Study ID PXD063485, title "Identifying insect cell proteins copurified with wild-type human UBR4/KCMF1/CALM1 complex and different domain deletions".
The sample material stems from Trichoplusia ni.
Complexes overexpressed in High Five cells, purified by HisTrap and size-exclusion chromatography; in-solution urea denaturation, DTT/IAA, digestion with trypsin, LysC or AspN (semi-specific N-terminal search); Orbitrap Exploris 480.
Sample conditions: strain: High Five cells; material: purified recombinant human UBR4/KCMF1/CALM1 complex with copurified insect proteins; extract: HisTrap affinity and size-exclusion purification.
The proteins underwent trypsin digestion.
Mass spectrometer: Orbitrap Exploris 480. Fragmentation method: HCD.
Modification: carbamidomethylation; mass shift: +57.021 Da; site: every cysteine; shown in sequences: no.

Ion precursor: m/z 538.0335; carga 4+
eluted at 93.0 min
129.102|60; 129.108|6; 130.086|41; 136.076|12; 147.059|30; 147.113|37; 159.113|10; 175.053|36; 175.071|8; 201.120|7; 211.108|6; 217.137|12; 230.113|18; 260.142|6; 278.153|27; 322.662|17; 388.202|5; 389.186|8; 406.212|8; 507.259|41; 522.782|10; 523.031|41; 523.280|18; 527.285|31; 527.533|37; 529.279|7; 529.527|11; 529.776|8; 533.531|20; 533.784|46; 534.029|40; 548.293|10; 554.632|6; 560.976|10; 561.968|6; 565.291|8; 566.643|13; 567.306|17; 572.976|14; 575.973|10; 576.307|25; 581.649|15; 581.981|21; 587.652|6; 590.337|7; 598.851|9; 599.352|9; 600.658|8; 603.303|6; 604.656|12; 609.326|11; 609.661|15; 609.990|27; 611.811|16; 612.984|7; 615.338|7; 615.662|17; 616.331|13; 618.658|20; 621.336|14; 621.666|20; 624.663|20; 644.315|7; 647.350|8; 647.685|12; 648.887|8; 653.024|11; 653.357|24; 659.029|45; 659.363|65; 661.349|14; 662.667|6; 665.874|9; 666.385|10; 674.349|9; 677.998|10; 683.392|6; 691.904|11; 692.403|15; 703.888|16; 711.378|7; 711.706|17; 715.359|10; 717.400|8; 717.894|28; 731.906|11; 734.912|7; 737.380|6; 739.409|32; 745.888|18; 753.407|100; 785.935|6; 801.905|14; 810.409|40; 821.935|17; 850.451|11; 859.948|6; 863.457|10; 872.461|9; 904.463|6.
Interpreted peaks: 129.102 is y1-H2O, 130.086 is y1-NH3, 136.076 is imm(Y), 147.059 is a1, 147.113 is y1, 175.053 is b1, 230.113 is int. TQ, 260.142 is a2, 278.153 is y2, 322.662 is y5^2, 388.202 is y3-H2O, 389.186 is y3-NH3, 406.212 is y3, 507.259 is y4, 533.531 is precursor-H2O^4, 533.784 is precursor-NH3^4, 534.029 is precursor-NH3^4 M+1, 548.293 is b13^3, 581.981 is b14^3, 590.337 is y10-NH3^2, 598.851 is y10^2, 599.352 is y10^2 M+1, 603.303 is b9-NH3^2, 611.811 is b9^2, 621.336 is y15^3, 621.666 is y15^3 M+1, 624.663 is b15^3, 644.315 is y5, 659.029 is y16^3, 659.363 is y16^3 M+1, 661.349 is b10^2, 683.392 is y12-NH3^2, 691.904 is y12^2, 692.403 is y12^2 M+1, 715.359 is y6, 717.894 is b11^2, 753.407 is b12^2, 821.935 is b13^2, 863.457 is b14-H2O^2, 872.461 is b14^2
Best match: (carb)-MIRYCSVIRVIAHTQMK
Confidence: strong
Competing matches: none found
Modifications: carbamylation on the N-terminus
Formula: C92H157N29O24S3
Precursor error: -3.2 ppm
Intensity explained: 54%
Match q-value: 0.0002
Organism: Trichoplusia ni
Stretches of unproven order: R3-C5, S6-V7, I8-R9